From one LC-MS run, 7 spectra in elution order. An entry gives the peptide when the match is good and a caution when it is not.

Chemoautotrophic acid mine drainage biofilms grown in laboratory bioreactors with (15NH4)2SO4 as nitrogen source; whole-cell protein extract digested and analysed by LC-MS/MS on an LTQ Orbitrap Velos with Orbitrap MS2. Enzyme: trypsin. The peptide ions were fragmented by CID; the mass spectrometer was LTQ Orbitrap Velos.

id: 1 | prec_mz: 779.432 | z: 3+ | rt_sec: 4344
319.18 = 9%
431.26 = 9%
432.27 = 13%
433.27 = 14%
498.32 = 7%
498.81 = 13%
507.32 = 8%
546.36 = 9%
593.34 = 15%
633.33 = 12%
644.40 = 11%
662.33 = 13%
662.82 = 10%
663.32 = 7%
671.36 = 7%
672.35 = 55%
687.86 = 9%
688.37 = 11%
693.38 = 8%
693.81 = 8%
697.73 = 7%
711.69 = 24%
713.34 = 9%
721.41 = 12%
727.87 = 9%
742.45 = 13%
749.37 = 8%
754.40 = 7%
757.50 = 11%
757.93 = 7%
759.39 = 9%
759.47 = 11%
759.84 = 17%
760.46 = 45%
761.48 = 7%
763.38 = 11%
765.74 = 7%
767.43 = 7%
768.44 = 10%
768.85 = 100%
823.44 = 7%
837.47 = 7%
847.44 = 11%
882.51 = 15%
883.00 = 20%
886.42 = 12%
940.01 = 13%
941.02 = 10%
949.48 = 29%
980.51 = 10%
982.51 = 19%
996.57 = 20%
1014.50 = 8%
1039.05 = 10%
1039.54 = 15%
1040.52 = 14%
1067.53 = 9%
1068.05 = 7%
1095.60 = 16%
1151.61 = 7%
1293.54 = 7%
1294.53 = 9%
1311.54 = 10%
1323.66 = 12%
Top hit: SSAVLDHLKAEGDQKIGVN[Deamidated]IIK, probability 90%
Assigned peaks: 644.40: y6, 757.50: y7, 507.32: y9 2+, 593.34: y11 2+, 693.38: y13 2+, 882.51: y16 2+, 940.01: y17 2+, 996.57: y18 2+, 721.41: y20 3+, 823.44: b8, 1151.61: b11, 1323.66: b13, 662.33: b13 2+, 982.51: b19 2+, 1039.05: b20 2+, 1095.60: b21 2+, 498.81: y9-NH3 2+

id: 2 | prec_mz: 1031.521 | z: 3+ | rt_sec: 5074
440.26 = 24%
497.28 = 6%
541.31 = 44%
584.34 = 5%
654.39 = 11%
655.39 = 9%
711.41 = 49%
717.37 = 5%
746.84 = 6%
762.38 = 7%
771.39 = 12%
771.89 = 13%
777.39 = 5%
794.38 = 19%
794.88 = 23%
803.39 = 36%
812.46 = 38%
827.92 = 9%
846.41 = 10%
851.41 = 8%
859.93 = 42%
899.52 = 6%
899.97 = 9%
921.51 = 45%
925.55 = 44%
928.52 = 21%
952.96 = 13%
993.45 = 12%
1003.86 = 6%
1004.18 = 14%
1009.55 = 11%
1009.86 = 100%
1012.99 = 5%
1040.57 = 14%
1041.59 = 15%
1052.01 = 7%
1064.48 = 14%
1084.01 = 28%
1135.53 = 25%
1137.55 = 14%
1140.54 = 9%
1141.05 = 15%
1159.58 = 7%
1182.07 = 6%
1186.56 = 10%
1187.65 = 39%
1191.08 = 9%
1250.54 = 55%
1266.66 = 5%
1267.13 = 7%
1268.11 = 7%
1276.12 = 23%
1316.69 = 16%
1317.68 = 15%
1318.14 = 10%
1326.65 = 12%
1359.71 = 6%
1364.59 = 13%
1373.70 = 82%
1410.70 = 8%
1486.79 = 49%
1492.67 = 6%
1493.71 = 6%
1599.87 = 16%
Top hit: VFQGEREM[Oxidation]AADNKLLGEFDLTGITPAPR with an M+1 precursor, probability 99%
Assigned peaks: 440.26: y4, 541.31: y5, 654.39: y6, 711.41: y7, 812.46: y8, 925.55: y9, 1040.57: y10, 1187.65: y11, 1316.69: y12, 1373.70: y13, 1486.79: y14, 1599.87: y15, 921.51: y17 2+, 717.37: b6, 846.41: b7, 993.45: b8, 1064.48: b9, 1135.53: b10, 1250.54: b11, 1364.59: b12, 1492.67: b13, 746.84: b13 2+, 803.39: b14 2+, 859.93: b15 2+, 952.96: b17 2+, 1084.01: b19 2+, 1140.54: b20 2+, 1191.08: b21 2+, 1276.12: b23 2+, 1326.65: b24 2+, 1410.70: b26 2+, 794.38: b14-H2O 2+, 794.88: b14-NH3 2+, 851.41: b15-NH3 2+, 1182.07: b21-H2O 2+, 1267.13: b23-H2O 2+, 1318.14: b24-NH3 2+, 1009.86: p-CH4SO 3+, 1141.05: b20 2+ iso1

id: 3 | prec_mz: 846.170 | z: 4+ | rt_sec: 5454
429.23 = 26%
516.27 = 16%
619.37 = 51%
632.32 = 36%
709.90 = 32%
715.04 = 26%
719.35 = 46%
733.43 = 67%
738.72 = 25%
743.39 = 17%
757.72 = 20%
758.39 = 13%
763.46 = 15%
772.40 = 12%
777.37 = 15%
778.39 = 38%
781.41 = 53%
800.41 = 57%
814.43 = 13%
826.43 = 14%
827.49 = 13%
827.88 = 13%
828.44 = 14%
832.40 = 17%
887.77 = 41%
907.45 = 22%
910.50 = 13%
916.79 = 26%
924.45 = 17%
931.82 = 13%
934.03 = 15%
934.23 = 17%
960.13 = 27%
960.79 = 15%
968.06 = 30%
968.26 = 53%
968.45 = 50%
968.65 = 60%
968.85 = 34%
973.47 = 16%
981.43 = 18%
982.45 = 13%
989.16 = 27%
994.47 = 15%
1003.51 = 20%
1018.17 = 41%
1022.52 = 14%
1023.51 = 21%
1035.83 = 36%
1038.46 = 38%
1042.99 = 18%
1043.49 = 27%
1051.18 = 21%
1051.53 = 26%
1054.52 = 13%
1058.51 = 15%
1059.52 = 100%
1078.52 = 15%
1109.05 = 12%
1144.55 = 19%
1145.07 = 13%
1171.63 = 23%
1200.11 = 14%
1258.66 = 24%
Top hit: NIDIAAHIDHGKTTLSDNLIAGAGMMSEDLAGK with an M+2 precursor, probability 25% or other, probability 75%
Assigned peaks: 632.32: y6, 719.35: y7, 981.43: y9, 1038.46: y10, 1051.53: y31 3+, 429.23: b12 3+, 715.04: b20 3+, 738.72: b21 3+, 757.72: b22 3+, 781.41: b23 3+, 1200.11: b24 2+, 800.41: b24 3+, 887.77: b26 3+, 916.79: b27 3+, 1035.83: b30 3+, 1059.52: b31 3+, 1078.52: b32 3+

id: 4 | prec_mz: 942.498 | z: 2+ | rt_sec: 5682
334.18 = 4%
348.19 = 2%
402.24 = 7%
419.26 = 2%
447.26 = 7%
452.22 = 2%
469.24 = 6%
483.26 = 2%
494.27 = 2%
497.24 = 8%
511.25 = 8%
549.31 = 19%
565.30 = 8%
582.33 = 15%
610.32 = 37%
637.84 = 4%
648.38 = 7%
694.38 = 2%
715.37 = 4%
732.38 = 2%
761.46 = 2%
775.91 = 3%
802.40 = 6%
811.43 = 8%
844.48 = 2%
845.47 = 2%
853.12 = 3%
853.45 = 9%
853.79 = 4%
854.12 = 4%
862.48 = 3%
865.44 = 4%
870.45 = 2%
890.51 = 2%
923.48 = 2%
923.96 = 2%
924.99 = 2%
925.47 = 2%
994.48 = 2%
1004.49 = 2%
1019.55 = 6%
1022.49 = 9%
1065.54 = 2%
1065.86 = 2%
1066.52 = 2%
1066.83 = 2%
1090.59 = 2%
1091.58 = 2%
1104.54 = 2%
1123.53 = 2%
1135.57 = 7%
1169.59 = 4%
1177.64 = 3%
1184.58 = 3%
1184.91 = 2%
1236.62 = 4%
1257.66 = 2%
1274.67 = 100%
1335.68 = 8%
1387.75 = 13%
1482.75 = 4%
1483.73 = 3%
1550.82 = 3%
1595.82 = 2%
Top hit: YVAYLPSAQ[Deamidated]EIVFLNR, probability 99%
Assigned peaks: 402.24: y3, 549.31: y4, 648.38: y5, 761.46: y6, 890.51: y7, 1019.55: y8, 1090.59: y9, 1274.67: y11, 637.84: y11 2+, 1387.75: y12, 694.38: y12 2+, 1550.82: y13, 775.91: y13 2+, 811.43: y14 2+, 334.18: b3, 497.24: b4, 610.32: b5, 865.44: b8, 994.48: b9, 1123.53: b10, 1236.62: b11, 1335.68: b12, 1482.75: b13, 1595.82: b14, 1257.66: y11-NH3, 469.24: a4, 582.33: a5, 348.19: int AYL, 447.26: int VAYL

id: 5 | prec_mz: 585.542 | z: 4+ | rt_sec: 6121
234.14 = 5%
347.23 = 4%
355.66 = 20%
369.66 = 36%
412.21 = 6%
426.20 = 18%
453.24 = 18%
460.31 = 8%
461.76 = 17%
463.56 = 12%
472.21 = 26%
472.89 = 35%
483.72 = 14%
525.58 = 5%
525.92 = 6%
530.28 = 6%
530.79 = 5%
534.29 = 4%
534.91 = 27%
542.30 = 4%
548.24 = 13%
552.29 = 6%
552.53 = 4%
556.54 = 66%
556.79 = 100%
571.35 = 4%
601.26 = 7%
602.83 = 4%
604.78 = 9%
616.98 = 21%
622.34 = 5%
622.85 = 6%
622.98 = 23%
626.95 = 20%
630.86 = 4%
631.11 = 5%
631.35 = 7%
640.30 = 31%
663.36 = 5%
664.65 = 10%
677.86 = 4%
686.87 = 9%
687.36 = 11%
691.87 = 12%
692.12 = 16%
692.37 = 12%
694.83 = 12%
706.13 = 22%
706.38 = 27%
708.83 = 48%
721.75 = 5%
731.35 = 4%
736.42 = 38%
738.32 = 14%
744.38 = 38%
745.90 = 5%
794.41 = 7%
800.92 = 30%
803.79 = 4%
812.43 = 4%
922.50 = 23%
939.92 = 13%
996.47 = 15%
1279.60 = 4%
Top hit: DAREEHLDEIAHWFEILSK with an M+1 precursor, probability 99%
Assigned peaks: 234.14: y2, 347.23: y3, 460.31: y4, 736.42: y6, 922.50: y7, 461.76: y7 2+, 622.34: y10 2+, 686.87: y11 2+, 744.38: y12 2+, 800.92: y13 2+, 534.29: y13 3+, 622.98: y15 3+, 556.54: y18 4+, 472.21: b4, 601.26: b5, 738.32: b6, 369.66: b6 2+, 426.20: b7 2+, 483.72: b8 2+, 548.24: b9 2+, 604.78: b10 2+, 1279.60: b11, 640.30: b11 2+, 708.83: b12 2+, 472.89: b12 3+, 534.91: b13 3+, 939.92: b15 2+, 626.95: b15 3+, 996.47: b16 2+, 664.65: b16 3+, 731.35: b18 3+, 571.35: y5-H2O, 453.24: y7-NH3 2+, 677.86: y11-H2O 2+, 556.79: y18 4+ iso1, 622.85: y10 2+ iso1, 687.36: y11 2+ iso1

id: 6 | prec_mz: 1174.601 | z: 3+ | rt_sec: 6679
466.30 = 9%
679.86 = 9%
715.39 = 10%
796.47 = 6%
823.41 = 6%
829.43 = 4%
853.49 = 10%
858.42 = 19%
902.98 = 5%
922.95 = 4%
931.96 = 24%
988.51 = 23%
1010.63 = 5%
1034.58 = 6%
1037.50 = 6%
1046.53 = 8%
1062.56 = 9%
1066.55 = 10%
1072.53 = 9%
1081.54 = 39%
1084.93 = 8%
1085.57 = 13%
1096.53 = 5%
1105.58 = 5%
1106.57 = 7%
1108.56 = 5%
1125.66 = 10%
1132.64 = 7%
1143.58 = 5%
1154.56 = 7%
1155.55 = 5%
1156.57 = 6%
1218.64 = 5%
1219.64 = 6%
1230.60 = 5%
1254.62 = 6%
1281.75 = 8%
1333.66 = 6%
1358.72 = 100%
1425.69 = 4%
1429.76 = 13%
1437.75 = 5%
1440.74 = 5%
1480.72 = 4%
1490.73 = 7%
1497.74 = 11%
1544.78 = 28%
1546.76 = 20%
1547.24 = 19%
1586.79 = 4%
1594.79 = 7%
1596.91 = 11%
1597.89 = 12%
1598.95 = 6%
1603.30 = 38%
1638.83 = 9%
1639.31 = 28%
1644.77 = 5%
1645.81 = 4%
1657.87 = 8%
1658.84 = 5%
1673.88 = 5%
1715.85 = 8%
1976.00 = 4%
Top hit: LGVPVTDGPTETSGSVFAFIDAPEGYEIELIAPK with an M+2 precursor, probability 90%
Assigned peaks: 1132.64: y10, 1358.72: y12, 679.86: y12 2+, 1429.76: y13, 715.39: y13 2+, 1544.78: y14, 1657.87: y15, 829.43: y15 2+, 902.98: y16 2+, 466.30: b5, 1066.55: b11, 1254.62: b13, 1497.74: b16, 1715.85: b18, 1976.00: b20, 1218.64: y23-H2O 2+, 1333.66: y25-H2O 2+

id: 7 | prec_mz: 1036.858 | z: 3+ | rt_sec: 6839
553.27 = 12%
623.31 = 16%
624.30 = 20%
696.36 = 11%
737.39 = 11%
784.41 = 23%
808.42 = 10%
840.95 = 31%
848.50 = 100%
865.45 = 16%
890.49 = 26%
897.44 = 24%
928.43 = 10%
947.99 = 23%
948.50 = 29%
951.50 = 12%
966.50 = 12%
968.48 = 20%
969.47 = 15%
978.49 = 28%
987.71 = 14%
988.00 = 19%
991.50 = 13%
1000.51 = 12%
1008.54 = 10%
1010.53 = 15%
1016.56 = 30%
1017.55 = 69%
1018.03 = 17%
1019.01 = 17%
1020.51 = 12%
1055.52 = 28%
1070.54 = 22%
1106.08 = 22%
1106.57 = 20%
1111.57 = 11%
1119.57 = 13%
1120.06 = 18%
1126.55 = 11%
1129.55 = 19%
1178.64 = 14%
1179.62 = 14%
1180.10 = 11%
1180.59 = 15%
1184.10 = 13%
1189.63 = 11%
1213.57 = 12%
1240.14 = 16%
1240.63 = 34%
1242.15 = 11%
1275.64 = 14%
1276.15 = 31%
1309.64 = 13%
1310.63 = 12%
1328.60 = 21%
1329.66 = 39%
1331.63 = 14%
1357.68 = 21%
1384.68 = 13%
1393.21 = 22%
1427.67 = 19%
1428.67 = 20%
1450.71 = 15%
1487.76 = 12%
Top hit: IYAESQKSPAHLELIVDSASAFMEEITK with an M+1 precursor, probability 90%
Assigned peaks: 897.44: y7, 968.48: y8, 1055.52: y9, 1126.55: y10, 1213.57: y11, 1328.60: y12, 1427.67: y13, 948.50: y17 2+, 784.41: b14 2+, 840.95: b15 2+, 890.49: b16 2+, 947.99: b17 2+, 991.50: b18 2+, 1070.54: b20 2+, 1106.08: b21 2+, 1179.62: b22 2+, 1309.64: b24 2+, 1018.03: b19-H2O 2+, 1428.67: y13 iso1